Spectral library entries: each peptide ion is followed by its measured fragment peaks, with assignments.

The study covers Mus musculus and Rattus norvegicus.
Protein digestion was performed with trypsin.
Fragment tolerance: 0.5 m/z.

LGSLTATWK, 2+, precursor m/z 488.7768
<pre>
(171.08) 7.6 = b2
(199.13) 6.3
(213.16) 5.0
(227.21) 4.7
(240.11) 7.9 = b3-H2O
(258.18) 9.1 = b3
(312.21) 7.7
(325.29) 11.9
(333.25) 7.0 = y2
(343.24) 8.5 = a4
(353.27) 7.8 = b4-H2O
(368.36) 5.4
(371.26) 6.6 = b4
(385.63) 9.5
(394.75) 100.0 = y7-H2O²⁺
(401.28) 7.7
(423.39) 5.6
(425.19) 10.3
(426.29) 11.9
(432.40) 8.2 = y8²⁺
(434.32) 11.8 = y3
(436.39) 5.6
(443.34) 7.8
(444.36) 5.1
(445.22) 5.1
(448.39) 4.9
(452.47) 5.9
(453.30) 6.1
(454.32) 6.8 = b5-H2O
(457.39) 9.1
(459.24) 5.4
(460.20) 6.1
(500.53) 5.1
(505.33) 17.4 = y4
(525.32) 4.6 = b6-H2O
(532.33) 6.9
(533.39) 6.9
(539.60) 4.6
(543.49) 4.9 = b6
(545.45) 4.7
(588.47) 11.0
(589.49) 7.2
(590.72) 4.7
(592.97) 6.6
(594.28) 5.9
(606.37) 54.1 = y5
(613.54) 5.3
(618.14) 13.2
(618.92) 23.0
(626.26) 5.1
(645.72) 5.1
(646.49) 5.8
(719.44) 16.4 = y6
(720.48) 6.8 = y6 13C
(735.55) 9.4
(763.48) 14.2
(764.50) 4.6
(774.53) 5.0
(775.58) 12.5
(806.48) 28.8 = y7
(812.42) 5.8 = b8-H2O
(845.50) 9.7 = y8-H2O
(862.63) 7.2
(863.49) 21.6 = y8
</pre>
Confidence: 0.99

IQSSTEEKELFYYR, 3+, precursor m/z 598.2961
<pre>
(218.18) 4.1
(219.12) 2.4
(225.08) 3.2
(242.09) 7.6 = b2
(249.14) 2.4
(275.24) 3.0
(279.06) 5.3
(280.10) 4.6
(301.22) 2.9 = a3
(319.14) 15.2
(320.20) 20.0 = y2-H2O
(337.11) 2.4
(338.22) 2.4
(362.15) 10.6
(363.14) 17.7
(379.99) 7.6
(381.13) 10.4 = y5²⁺
(405.23) 3.4
(406.19) 6.5
(433.21) 2.3
(434.24) 10.8
(435.22) 6.0
(436.25) 2.4
(452.21) 3.9
(501.28) 6.7 = y3
(502.28) 2.6 = y3 13C
(518.20) 2.4
(519.42) 2.6
(523.37) 5.5
(541.65) 2.8
(548.51) 3.7
(554.52) 3.6
(559.18) 2.6
(562.26) 9.5
(565.48) 3.9
(571.59) 3.1
(616.32) 2.4
(648.32) 12.8 = y4
(649.36) 3.8 = y4 13C
(651.41) 5.2
(652.33) 3.2
(689.53) 3.3 = y10²⁺
(732.77) 9.1 = y11²⁺
(733.46) 6.0
(758.25) 3.9
(759.14) 2.6
(761.48) 6.7 = y5
(767.29) 2.7
(768.06) 2.6
(776.58) 100.0 = y12²⁺
(777.58) 4.5
(791.36) 5.6
(806.38) 3.0
(821.00) 5.1
(823.15) 5.7
(831.90) 11.1
(832.60) 3.6
(840.59) 11.8 = y13²⁺
(878.53) 2.3
(890.47) 3.1 = y6
(918.47) 3.1
(919.41) 6.7
(949.55) 2.4
(993.73) 2.9
</pre>
Confidence: 0.99